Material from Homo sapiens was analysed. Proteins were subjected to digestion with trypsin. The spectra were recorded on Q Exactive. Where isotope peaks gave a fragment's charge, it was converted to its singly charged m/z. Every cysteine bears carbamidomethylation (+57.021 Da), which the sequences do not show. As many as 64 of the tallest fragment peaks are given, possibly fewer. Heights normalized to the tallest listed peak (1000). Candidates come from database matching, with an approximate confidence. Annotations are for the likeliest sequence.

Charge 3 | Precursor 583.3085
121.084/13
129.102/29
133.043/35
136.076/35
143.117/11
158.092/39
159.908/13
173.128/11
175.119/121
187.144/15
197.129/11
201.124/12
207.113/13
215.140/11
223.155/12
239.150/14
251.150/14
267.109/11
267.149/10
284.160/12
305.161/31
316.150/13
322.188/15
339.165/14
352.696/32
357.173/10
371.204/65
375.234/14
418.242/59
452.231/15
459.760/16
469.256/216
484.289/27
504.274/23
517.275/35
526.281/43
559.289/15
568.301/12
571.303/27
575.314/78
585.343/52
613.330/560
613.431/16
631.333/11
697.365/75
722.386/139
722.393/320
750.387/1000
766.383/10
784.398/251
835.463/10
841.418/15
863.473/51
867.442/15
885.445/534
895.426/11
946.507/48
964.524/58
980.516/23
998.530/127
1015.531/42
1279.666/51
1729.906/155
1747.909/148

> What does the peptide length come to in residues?
14 residues.

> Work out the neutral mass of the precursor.
Applying (m/z − 1.00728) × 3 yields 1746.904 Da.

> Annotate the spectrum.
y1-NH3+ 158.092
internal SL-CO 173.128
y1+ 175.119
internal LT-CO 187.144
internal LT-H2O 197.129
internal SL 201.124
internal LT 215.140
internal HL-CO 223.155
b2-NH3+ 239.150
internal HL 251.150
internal EH 267.109
y2-NH3+ 305.161
internal SLD 316.150
y2+ 322.188
b3+ 371.204
y3-NH3+ 452.231
y3+ 469.256
b4+ 484.289
b9-H2O++ 517.275
b9++ 526.281
y9-H2O++ 559.289
y9++ 568.301
b5+ 613.330
b11-H2O++ 631.333
y5+ 697.365
a6+ 722.393
b6+ 750.387
y6-H2O+ 766.383
y6+ 784.398
b7+ 863.473
y7-H2O+ 867.442
y7+ 885.445
b8-H2O+ 946.507
b8+ 964.524
y8-H2O+ 980.516
y8+ 998.530
b11+ 1279.666
precursor+ 1747.909

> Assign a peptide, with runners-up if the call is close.
1. VRDIEHLTSLDFFR (very high, 99%)

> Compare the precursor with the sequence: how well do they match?
Theoretical m/z 583.3090; mass error -0.9 ppm.

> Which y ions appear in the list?
y1, y2, y3, y5, y6, y7, y8 and y9.